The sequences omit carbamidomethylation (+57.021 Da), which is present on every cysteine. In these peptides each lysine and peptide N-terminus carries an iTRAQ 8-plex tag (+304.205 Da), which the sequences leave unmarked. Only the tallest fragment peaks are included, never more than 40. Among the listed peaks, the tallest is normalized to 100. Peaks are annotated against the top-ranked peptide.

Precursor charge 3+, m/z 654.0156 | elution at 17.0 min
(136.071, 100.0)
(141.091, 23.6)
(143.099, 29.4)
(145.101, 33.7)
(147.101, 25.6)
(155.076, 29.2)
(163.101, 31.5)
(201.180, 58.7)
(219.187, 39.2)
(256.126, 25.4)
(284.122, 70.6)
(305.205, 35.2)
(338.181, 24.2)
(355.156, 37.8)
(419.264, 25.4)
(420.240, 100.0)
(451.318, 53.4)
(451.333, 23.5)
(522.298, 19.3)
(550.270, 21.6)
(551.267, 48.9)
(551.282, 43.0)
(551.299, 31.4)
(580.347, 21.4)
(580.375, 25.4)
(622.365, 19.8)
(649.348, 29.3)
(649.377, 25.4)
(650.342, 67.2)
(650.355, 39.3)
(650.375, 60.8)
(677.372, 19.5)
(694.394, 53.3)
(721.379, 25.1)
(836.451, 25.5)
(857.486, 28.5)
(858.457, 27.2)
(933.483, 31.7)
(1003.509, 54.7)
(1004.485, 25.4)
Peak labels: y1 at 451.318, y3 at 694.394, b1 at 420.240, b2 at 551.282, b3 at 650.342, b6 at 933.483, b7 at 1004.485, y3-NH3 at 677.372, a3 at 622.365, int(PGE) at 284.122
Best candidate: N(+0.98)MVPGEAVYNEK
Probability: 0.99
Monoisotopic mass: 1959.0233 Da; Precursor mass error: +0.9 ppm; Intensity explained: 32%; Stretches of unproven order: P4-E6, V8-Y9, N10-E11

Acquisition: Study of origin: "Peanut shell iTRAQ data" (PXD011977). Derived from Arachis hypogaea. The sample: run type: fraction series; material: shell; extract: high-pH reversed-phase peptide fraction; itraq channels: mixed treatment conditions. Digestion of the proteins employed trypsin. Analysis was carried out on TripleTOF 5600.